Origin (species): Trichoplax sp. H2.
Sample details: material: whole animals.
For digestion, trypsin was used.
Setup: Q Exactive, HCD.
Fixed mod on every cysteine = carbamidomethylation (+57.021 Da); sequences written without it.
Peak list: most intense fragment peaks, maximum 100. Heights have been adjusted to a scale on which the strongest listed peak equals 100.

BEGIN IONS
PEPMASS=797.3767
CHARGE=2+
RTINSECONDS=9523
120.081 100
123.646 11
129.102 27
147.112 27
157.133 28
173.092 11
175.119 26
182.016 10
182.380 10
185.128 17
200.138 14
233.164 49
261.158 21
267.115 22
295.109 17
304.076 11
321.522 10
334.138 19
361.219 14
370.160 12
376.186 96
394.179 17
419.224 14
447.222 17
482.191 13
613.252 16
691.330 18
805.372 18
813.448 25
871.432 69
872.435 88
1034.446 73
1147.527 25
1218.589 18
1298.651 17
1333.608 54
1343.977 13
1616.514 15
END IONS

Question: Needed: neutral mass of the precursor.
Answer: That works out to 1592.739 Da: (m/z − 1.00728) × 2.

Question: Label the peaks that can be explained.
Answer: 175.119 y1 +R, 361.219 y3 +SV, 691.330 y6 +SNE, 805.372 y7 +N, 1034.446 y9 +DN, 1147.527 y10 +L, 1218.589 y11 +A, 1333.608 y12 +D, 261.158 b2 +IF, 376.186 b3 +D, 447.222 b4 +A, 233.164 a2, 419.224 a4, 157.133 int(AL-CO), 185.128 int(AL), 334.138 int(FDA), 120.081 imm F

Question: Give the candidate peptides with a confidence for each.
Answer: IFDALDNNSNESVR
Certainty: secure